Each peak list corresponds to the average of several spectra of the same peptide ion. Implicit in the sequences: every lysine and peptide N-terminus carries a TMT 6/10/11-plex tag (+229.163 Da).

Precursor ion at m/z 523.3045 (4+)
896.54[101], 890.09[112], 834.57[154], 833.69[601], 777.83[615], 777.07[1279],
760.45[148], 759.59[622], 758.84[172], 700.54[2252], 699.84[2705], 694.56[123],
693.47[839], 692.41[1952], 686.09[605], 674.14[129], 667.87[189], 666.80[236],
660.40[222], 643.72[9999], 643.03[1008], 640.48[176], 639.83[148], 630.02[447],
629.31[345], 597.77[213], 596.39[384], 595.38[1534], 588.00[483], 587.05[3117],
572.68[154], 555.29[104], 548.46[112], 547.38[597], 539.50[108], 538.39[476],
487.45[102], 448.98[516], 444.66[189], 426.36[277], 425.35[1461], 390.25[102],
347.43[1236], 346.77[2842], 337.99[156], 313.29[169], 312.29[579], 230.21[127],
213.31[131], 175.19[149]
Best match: TTDLVHFELLPGLLHR, probability 0.99
Calculated mass: 2089.1887 Da; Matched intensity: 75%; Residues the ladder does not order: T1-D3, F7-E8, H15-R16
What each peak is: 312.29 [y2 +HR] | 425.35 [y3 +L] | 538.39 [y4 +L] | 595.38 [y5 +G] | 692.41 [y6 +P] | 346.77 [y6^2+] | 547.38 [b3 +TTD] | 660.40 [b4 +L] | 759.59 [b5 +V] | 448.98 [b6^2+ +H] | 587.05 [b8^2+ +FE] | 643.72 [b9^2+ +L] | 699.84 [b10^2+ +L] | 777.07 [b12^2+ +PG] | 833.69 [b13^2+ +L] | 426.36 [y3 13C] | 539.50 [y4 13C] | 548.46 [b3 13C] | 596.39 [y5 13C] | 693.47 [y6 13C] | 760.45 [b5 13C]

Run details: Species of origin: Zea mays. Fragmentation by CID. Fragment masses are of low resolution, good to about 0.5 m/z.